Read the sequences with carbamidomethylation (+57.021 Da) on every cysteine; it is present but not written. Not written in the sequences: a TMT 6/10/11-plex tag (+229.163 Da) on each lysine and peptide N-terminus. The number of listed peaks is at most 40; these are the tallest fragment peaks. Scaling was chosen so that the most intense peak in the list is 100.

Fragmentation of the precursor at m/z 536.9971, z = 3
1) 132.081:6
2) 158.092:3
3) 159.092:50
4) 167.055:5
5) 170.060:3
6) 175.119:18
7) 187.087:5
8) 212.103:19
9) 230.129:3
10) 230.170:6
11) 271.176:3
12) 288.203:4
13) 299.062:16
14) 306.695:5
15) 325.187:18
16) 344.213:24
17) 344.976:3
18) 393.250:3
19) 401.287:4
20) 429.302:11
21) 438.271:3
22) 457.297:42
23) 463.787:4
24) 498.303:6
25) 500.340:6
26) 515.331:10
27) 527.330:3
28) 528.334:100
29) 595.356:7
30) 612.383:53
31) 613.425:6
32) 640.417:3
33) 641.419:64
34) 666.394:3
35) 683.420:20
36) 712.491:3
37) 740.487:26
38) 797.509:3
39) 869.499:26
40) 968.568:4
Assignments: b3 = 528.334, b4 = 641.419, y5 = 612.383, imm. W = 159.092, b2 = 457.297, y7 = 869.499, b5 = 740.487, b1 = 344.213, y6 = 683.420, internal PN = 212.103, y1 = 175.119, internal PNL = 325.187, a2 = 429.302, y4 = 515.331, y5-17 = 595.356, tag ion = 230.170, a3 = 500.340, a4 = 613.425, y4-17 = 498.303, y5^2 = 306.695, y8 = 968.568, y3 = 401.287, y2 = 288.203, y2-17 = 271.176, internal PNLL = 438.271, a5 = 712.491, y6-17 = 666.394, y1-17 = 158.092
Putative IDs:
* NLAIVWAPNLLR, about even
* NLALVWAPNLLR, about even

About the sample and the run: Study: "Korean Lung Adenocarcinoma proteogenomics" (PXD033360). The sample analysed here came from Homo sapiens. Sample details: material: lung tissue; clinical group: never-smoker lung adenocarcinoma without EGFR or ALK alteration; extract: tryptic peptides, high-pH reversed-phase fraction, global proteome; fraction: 6. Protease for the digest: trypsin. Spectra were recorded on Q Exactive using HCD fragmentation.